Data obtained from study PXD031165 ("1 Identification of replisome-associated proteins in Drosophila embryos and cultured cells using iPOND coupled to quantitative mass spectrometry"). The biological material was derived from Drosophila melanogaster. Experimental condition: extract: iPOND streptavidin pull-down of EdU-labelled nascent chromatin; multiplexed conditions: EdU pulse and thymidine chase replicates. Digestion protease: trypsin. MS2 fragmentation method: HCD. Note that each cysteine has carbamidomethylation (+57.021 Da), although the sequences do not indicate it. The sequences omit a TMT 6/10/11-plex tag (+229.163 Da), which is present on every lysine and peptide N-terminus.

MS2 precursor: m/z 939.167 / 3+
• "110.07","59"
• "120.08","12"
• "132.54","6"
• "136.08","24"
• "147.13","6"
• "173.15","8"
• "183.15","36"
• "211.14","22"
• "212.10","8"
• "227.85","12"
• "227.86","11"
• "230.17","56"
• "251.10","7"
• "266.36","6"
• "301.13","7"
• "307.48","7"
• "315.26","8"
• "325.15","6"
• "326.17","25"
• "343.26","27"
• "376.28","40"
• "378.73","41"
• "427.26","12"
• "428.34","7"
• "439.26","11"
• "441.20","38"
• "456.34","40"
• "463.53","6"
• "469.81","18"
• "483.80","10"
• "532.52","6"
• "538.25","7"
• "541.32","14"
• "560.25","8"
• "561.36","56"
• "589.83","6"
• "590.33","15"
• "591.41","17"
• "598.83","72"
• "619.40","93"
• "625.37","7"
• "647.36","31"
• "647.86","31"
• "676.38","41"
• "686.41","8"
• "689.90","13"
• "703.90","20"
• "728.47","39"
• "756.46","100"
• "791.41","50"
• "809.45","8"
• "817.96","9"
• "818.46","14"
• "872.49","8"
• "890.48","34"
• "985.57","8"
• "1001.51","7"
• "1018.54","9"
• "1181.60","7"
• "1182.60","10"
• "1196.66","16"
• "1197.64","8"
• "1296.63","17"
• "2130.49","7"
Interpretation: LIYHPLDDPLLDYQVDDGQK [almost certain]
Chemical formula: C123[13C]8H201N27[15N]2O39
Matched intensity: 85%
Protein: DNA topoisomerase 2 (Top2, P15348)
Organism: Drosophila melanogaster
Marked peaks: 110.07 [imm(H)]; 136.08 [imm(Y)]; 183.15 [int(PL-CO)]; 211.14 [int(PL)]; 230.17 [whole tag]; 301.13 [int(YH)]; 315.26 [a1]; 326.17 [int(PLD)]; 343.26 [b1]; 376.28 [y1]; 378.73 [b4^2+]; 427.26 [b5^2+]; 428.34 [a2]; 439.26 [int(DPLL)]; 441.20 [int(PLDD)]; 456.34 [b2]; 483.80 [b6^2+]; 538.25 [int(PLDDP)]; 541.32 [b7^2+]; 561.36 [y3]; 589.83 [b8-H2O^2+]; 591.41 [a3]; 598.83 [b8^2+]; 619.40 [b3]; 647.36 [b9^2+]; 647.86 [b9^2+ M+1]; 676.38 [y4]; 703.90 [b10^2+]; 728.47 [a4]; 756.46 [b4]; 791.41 [y5]; 817.96 [b12^2+]; 818.46 [b12^2+ M+1]; 890.48 [y6]; 1001.51 [y7-NH3]; 1018.54 [y7]; 1181.60 [y8]; 1182.60 [y8 M+1]; 1196.66 [b8]; 1296.63 [y9]